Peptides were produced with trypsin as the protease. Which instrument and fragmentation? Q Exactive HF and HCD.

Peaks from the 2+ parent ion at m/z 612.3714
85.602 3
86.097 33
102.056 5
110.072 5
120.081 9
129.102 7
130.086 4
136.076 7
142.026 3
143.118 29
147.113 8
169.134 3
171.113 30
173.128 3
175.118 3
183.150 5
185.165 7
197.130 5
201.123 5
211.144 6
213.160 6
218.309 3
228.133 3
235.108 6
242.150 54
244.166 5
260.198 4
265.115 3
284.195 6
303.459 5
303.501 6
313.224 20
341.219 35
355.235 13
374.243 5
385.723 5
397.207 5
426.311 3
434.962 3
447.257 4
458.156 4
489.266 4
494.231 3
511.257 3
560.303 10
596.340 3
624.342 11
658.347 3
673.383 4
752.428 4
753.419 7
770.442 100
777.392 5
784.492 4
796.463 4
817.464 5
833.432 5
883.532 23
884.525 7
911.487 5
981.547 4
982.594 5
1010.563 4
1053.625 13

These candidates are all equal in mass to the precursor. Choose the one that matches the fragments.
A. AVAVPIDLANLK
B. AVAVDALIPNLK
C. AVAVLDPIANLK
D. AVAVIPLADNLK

Best fit: D
b and y ions with a match: 10 for A, 9 for B, 11 for C and 14 for D.

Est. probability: 99%
Peak identities: 147.113 -> y1, 260.198 -> y2, 374.243 -> y3, 489.266 -> y4, 560.303 -> y5, 673.383 -> y6, 770.442 -> y7, 385.723 -> y7^2+, 883.532 -> y8, 982.594 -> y9, 1053.625 -> y10, 171.113 -> b2, 242.150 -> b3, 341.219 -> b4, 129.102 -> y1-18, 130.086 -> y1-17, 752.428 -> y7-18, 753.419 -> y7-17, 143.118 -> a2, 313.224 -> a4, 183.150 -> internal IP-28, 185.165 -> internal VI-28, 211.144 -> internal IP, 213.160 -> internal VI, 228.133 -> internal NL, 284.195 -> internal AVI, 397.207 -> internal PLAD, 86.097 -> immonium L/I